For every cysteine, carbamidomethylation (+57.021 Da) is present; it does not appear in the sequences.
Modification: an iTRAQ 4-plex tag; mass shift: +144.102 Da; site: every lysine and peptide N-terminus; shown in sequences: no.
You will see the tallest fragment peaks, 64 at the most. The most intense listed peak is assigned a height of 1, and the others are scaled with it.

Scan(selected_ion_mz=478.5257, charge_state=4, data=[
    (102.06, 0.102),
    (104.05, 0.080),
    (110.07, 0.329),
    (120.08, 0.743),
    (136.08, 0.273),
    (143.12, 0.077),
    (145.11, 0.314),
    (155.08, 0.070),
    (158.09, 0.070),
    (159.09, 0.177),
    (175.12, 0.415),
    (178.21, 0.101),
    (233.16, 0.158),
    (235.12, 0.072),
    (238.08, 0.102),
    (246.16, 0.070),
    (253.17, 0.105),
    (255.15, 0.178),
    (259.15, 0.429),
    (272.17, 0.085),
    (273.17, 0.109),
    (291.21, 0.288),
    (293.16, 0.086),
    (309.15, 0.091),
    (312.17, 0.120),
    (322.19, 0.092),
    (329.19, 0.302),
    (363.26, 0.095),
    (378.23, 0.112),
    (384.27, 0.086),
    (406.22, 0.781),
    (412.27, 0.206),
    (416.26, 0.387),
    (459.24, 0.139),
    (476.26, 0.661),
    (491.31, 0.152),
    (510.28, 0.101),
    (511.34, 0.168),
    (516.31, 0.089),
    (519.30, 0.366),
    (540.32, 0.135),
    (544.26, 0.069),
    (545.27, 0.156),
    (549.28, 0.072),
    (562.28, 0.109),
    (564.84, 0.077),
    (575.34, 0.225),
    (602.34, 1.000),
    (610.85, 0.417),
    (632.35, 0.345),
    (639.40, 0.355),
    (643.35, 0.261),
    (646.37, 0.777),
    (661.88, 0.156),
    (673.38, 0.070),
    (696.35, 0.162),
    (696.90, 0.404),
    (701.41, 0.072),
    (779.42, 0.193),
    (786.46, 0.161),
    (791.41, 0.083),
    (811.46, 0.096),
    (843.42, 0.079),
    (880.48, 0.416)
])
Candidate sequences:
  NFLTAAIRPHGIFGPR (almost certain)
Formula: C86[13C]3H139N26[15N]O20
Theoretical neutral mass: 1910.0761 Da
Precursor error: -1.2 ppm
Intensity explained: 66%
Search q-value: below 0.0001
Taxon: Mus musculus
Assignments:
  175.12 y1
  272.17 y2
  329.19 y3
  476.26 y4
  646.37 y6
  880.48 y8
  575.34 y10^2
  610.85 y11^2
  696.90 y13^2
  259.15 b1
  406.22 b2
  519.30 b3
  516.31 b8^2
  564.84 b9^2
  661.88 b11^2
  158.09 y1-NH3
  255.15 y2-NH3
  312.17 y3-NH3
  459.24 y4-NH3
  510.28 y9-NH3^2
  602.34 b4-H2O
  673.38 b5-H2O
  811.46 b14-H2O^2
  378.23 a2
  491.31 a3
  155.08 int. GP
  235.12 int. PH
  412.27 int. AAIR
  110.07 H immonium
  120.08 F immonium
  145.11 cleaved tag

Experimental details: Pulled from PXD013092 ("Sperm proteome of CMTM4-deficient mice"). Taxonomy: Mus musculus. Conditions of this sample: material: sperm; itraq mix: Cmtm4 knockout and wild type. Enzymatic digestion was performed using trypsin. Mass spectrometer used: Q Exactive.